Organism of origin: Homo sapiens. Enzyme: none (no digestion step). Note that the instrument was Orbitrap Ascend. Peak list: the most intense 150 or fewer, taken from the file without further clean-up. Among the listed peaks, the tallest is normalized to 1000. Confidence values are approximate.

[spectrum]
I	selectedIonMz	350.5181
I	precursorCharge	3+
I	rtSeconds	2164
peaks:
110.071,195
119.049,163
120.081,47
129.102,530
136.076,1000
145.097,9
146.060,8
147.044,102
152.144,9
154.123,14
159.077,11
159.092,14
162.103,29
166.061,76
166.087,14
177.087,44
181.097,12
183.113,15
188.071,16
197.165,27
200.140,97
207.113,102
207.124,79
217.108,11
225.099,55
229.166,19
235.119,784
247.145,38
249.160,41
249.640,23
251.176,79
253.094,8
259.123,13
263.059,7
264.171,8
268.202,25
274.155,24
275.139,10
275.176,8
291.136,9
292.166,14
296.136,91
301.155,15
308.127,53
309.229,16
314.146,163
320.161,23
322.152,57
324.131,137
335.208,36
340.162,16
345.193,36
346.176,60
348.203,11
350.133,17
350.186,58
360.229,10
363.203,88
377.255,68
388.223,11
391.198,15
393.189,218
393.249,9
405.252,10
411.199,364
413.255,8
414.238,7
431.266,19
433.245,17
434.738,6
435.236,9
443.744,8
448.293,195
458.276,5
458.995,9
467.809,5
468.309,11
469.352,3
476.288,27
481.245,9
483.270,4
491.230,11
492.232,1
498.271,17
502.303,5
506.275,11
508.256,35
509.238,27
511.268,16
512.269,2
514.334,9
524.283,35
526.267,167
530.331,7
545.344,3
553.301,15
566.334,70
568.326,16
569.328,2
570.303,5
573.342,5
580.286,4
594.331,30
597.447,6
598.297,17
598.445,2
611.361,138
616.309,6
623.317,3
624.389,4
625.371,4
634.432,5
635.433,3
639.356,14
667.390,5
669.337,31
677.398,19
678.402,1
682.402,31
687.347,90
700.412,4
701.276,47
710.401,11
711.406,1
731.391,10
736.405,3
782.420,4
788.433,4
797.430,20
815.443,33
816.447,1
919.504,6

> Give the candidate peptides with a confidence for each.
YAKYLPHSA
Confidence in the match: near certain, 99%

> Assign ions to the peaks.
m/z 110.071: Imm-H
m/z 136.076: Imm-Y
m/z 159.077: y(2)-H2O
m/z 177.087: y(2)
m/z 200.140: int. AK
m/z 207.113: a(2)
m/z 207.124: int. PH-CO
m/z 225.099: int. HS
m/z 235.119: int. PH
m/z 264.171: int. KY-CO
m/z 292.166: int. KY
m/z 296.136: y(3)-H2O
m/z 314.146: y(3)
m/z 322.152: int. PHS
m/z 335.208: a(3)
m/z 345.193: b(3)-H2O
m/z 346.176: b(3)-NH3
m/z 348.203: int. LPH
m/z 363.203: b(3)
m/z 393.189: y(4)-H2O
m/z 405.252: int. KYL
m/z 411.199: y(4)
m/z 434.738: y(8)-H2O 2+
m/z 435.236: int. LPHS
m/z 443.744: y(8) 2+
m/z 476.288: int. AKYL
m/z 498.271: a(4)
m/z 502.303: int. KYLP
m/z 506.275: y(5)-H2O
m/z 508.256: b(4)-H2O
m/z 509.238: b(4)-NH3
m/z 511.268: int. YLPH
m/z 512.269: int. YLPH isotope
m/z 524.283: y(5)
m/z 526.267: b(4)
m/z 611.361: a(5)
m/z 639.356: b(5)
m/z 669.337: y(6)-H2O
m/z 687.347: y(6)
m/z 736.405: b(6)
m/z 797.430: y(7)-H2O
m/z 815.443: y(7)
m/z 816.447: y(7) isotope

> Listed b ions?
b3, b4, b5 and b6.

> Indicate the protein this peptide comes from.
Small ribosomal subunit protein uS7 (RPS5, P46782), residues 45 to 53.

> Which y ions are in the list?
y2, y3, y4, y5, y6, y7 and y8.